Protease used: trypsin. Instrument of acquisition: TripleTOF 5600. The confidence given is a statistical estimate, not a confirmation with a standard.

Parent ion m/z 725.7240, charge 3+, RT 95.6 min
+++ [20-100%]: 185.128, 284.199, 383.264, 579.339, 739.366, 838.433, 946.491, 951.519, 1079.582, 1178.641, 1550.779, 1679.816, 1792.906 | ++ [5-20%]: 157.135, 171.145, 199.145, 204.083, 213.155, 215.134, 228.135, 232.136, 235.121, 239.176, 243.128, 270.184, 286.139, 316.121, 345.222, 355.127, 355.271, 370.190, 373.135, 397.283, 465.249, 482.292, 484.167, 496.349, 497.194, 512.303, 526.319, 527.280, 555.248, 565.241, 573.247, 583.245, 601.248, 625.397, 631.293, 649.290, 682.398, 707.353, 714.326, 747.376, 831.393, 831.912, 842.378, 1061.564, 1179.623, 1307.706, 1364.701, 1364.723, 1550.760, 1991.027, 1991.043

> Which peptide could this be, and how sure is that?
#1 LAVVLEGEGEVQIVC(cam)PHLGR (confident, 99%)

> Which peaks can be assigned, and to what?
y7 838.433 | y6 739.366 | y16 1792.906 | y9 1079.582 | y5 579.339 | y8 951.519 | b3 284.199 | b4 383.264 | y15 1679.816 | y17(2+) 946.491 | y14 1550.779 | y10 1178.641 | b2 185.128 | b5 496.349 | y18 1991.043 | a4 355.271 | a2 157.135 | y6(2+) 370.190 | internal AVV 270.184 | y11 1307.706 | internal GEV 286.139 | y13(2+) 747.376 | internal VV 199.145 | y12 1364.701 | y4-NH3 465.249 | internal VQ 228.135 | internal PH 235.121 | y3 345.222 | b6 625.397 | y15-H2O(2+) 831.393 | y4 482.292 | y15-NH3(2+) 831.912 | internal EGEG 373.135

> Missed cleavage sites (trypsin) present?
Missed sites: 0.

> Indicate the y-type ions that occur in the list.
y3, y4, y5, y6, y7, y8, y9, y10, y11, y12, y13, y14, y15, y16, y17 and y18.